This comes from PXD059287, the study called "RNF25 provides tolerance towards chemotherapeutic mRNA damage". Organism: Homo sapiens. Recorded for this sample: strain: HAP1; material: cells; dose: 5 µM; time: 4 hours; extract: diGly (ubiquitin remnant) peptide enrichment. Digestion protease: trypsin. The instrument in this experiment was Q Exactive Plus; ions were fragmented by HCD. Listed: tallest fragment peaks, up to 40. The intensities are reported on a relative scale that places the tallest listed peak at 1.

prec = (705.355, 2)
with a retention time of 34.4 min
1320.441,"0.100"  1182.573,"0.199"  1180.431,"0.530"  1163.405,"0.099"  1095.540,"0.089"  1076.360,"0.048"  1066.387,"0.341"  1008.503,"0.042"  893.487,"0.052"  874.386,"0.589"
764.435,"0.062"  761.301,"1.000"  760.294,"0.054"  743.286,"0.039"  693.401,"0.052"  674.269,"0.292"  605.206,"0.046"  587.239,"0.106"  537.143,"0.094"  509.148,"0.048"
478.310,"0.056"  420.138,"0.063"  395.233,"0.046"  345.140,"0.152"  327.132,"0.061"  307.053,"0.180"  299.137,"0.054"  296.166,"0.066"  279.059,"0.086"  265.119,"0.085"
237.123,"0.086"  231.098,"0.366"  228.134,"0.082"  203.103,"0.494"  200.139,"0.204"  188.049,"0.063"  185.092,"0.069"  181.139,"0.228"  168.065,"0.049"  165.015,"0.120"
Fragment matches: {"y1": 181.139, "a2": 200.139, "b2": 228.134, "y4": 478.310, "y6": 693.401, "y7": 764.435, "y8": 893.487, "y9": 1008.503, "y10": 1095.540, "y11": 1182.573}
Best hit: NLSSDEATNPISR[Label:13C(6)] (99%)
Modifications: a heavy SILAC label on R13 | Elemental formula: C50[13C]6H94N18O24 | Backbone bonds with an ion: 8 of 12 | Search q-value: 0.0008 | Source protein: FMR1-interacting protein NUFIP2 (NUFIP2, Q7Z417) | Location: 110-122